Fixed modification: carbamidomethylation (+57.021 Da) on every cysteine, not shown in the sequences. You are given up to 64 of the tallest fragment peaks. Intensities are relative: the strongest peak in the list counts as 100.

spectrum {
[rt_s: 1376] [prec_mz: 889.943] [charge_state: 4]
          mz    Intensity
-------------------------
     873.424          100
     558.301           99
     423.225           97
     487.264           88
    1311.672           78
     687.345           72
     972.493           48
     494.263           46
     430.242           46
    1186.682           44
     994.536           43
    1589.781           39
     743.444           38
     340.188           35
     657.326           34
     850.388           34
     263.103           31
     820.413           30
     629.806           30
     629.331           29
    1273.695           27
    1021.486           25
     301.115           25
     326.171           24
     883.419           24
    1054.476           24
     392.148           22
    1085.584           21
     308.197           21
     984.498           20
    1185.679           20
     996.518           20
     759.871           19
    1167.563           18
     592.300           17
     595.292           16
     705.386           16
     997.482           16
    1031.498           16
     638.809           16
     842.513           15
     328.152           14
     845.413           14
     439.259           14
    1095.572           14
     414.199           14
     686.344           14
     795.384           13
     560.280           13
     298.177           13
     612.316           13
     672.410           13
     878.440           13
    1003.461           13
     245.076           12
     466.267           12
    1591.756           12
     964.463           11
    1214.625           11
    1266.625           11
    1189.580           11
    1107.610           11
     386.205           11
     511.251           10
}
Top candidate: HAHFVLDGSGPASLEAPPLDAYPEIVWEAGPSAR
Estimated confidence: very high, 99%
Competing matches: nothing close
PTMs: none | Calculated monoisotopic mass: 3555.7423 Da | Explained intensity: 65% | Bond coverage: 18 of 33 | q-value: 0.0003 | Measured neutral mass: 3555.743 Da | Order not shown by the fragments: H1-V5, G8-S9, P11-A12, L14-E15, P17-Y22, P31-R34
Peak annotations:
* 308.197 = internal PPL
* 326.171 = internal PLD
* 328.152 = b_3-H2O
* 340.188 = internal PEI
* 423.225 = internal PPLD
* 430.242 = y_4
* 439.259 = internal PEIV
* 487.264 = y_5
* 494.263 = internal PPLDA
* 511.251 = b_10²⁺
* 558.301 = y_6
* 592.300 = b_5
* 595.292 = b_12²⁺
* 629.806 = b_13-H2O²⁺
* 638.809 = b_13²⁺
* 657.326 = internal PPLDAY
* 686.344 = b_14-H2O²⁺
* 687.345 = y_7
* 705.386 = b_6
* 759.871 = b_15²⁺
* 795.384 = b_16²⁺
* 820.413 = b_7
* 873.424 = y_8
* 878.440 = y_16-H2O²⁺
* 964.463 = b_9
* 972.493 = y_9
* 984.498 = y_18²⁺
* 1021.486 = b_10
* 1085.584 = y_10
* 1189.580 = b_12
* 1214.625 = y_11
* 1311.672 = y_12
* 1589.781 = b_16

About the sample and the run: Digestion protease: trypsin. Mass spectrometer: Q Exactive. Fragmentation method: HCD.